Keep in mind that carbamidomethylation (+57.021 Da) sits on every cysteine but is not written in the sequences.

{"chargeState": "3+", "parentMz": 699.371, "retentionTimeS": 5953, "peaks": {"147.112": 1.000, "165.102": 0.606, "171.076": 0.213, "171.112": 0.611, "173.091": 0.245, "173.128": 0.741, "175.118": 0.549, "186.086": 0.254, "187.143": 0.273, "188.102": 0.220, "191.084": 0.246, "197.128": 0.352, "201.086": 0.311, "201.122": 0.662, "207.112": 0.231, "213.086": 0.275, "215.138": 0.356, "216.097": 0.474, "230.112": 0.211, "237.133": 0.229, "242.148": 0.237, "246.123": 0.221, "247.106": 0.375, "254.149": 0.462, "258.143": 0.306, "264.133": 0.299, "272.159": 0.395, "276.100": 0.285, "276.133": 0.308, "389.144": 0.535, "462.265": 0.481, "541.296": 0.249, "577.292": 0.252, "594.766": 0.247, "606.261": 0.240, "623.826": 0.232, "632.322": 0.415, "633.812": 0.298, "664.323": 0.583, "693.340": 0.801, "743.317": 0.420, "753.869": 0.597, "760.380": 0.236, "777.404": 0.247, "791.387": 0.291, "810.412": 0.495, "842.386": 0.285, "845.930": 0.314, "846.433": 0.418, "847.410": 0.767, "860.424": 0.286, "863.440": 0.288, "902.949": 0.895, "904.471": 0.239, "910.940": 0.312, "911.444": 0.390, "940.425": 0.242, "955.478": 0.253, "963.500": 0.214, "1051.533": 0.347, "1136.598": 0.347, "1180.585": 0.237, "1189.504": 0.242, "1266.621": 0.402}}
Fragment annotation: y1+ = 147.112, b2+ = 171.112, b3-H2O+ = 254.149, internal-SLG = 258.143, b3+ = 272.159, y6+ = 632.322, y7+ = 760.380, y8+ = 847.410, y17++ = 863.440, y19++ = 963.500, b12+ = 1136.598
Top candidate: GITVSLGHSVANLSQAEDAVK [fairly high]
Explained intensity: 21%
Bond coverage: 8 of 20
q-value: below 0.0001
Species: Sparus aurata
Observed mass: 2095.091 Da
Probably co-isolated: QYNALTERDDILSDVTSR, charge 3, m/z 699.35; its peaks: y1+ = 175.118, y4+ = 462.265, y5+ = 577.292, y6+ = 664.323, y7+ = 777.404

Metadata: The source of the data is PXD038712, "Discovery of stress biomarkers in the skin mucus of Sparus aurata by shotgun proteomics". Species: Sparus aurata. Enzyme used for proteolysis: trypsin. Mass spectrometer used: Q Exactive.